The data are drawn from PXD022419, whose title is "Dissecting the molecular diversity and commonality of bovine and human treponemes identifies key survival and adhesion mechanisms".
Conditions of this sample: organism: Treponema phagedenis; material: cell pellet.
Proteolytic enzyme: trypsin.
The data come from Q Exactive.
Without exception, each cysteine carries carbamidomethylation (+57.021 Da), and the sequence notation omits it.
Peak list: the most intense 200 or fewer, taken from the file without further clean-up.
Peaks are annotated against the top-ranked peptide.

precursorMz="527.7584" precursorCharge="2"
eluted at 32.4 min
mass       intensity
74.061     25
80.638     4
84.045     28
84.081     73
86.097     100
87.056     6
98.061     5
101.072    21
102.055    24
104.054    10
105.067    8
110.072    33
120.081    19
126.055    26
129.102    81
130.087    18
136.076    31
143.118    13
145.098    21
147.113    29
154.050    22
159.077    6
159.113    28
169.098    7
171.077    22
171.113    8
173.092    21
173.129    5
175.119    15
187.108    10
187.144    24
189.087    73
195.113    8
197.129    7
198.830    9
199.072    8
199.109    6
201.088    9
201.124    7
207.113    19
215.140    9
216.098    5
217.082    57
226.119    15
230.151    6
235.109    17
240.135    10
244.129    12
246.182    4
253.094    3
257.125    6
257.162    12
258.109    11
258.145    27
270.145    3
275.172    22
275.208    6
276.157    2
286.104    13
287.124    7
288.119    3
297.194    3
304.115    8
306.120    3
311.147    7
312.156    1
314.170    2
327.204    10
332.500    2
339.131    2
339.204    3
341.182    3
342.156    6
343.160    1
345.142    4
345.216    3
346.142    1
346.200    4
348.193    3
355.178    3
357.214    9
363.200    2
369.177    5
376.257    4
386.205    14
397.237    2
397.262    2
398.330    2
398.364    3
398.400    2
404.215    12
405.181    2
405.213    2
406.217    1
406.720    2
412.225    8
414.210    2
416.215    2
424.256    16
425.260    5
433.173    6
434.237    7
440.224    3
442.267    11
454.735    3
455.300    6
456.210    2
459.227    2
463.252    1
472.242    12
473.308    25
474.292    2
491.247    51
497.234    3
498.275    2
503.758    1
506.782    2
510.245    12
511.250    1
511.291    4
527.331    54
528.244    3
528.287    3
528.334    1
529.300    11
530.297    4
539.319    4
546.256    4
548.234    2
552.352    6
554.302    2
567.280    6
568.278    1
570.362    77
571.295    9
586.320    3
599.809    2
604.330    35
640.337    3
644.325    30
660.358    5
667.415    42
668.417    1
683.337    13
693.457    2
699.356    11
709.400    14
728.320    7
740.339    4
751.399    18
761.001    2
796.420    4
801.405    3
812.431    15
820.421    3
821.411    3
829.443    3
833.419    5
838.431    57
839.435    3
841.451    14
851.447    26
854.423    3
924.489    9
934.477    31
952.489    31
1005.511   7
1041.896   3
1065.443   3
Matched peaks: 84.045 (imm. E-H2O), 84.081 (imm. K-NH3), 86.097 (imm. L/I), 101.072 (imm. Q), 102.055 (imm. E), 120.081 (imm. F), 129.102 (y1-H2O), 130.087 (y1-NH3), 147.113 (y1), 189.087 (a2), 199.072 (b2-H2O), 217.082 (b2), 257.162 (y2-H2O), 258.145 (y2-NH3), 275.172 (y2), 286.104 (b3-H2O), 304.115 (b3), 345.142 (int. SEQ), 348.193 (int. SFL), 386.205 (y3-H2O), 404.215 (y3), 433.173 (b4-H2O), 491.247 (y4), 546.256 (b5-H2O), 586.320 (y5-H2O), 604.330 (y5), 751.399 (y6), 820.421 (y7-H2O), 821.411 (y7-NH3), 838.431 (y7), 839.435 (y7 13C)
First choice: SESFLSEQK
Probability: 99%
PTMs: none | Bonds covered: 7 of 8 | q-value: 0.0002 | Neutral mass: 1053.502 Da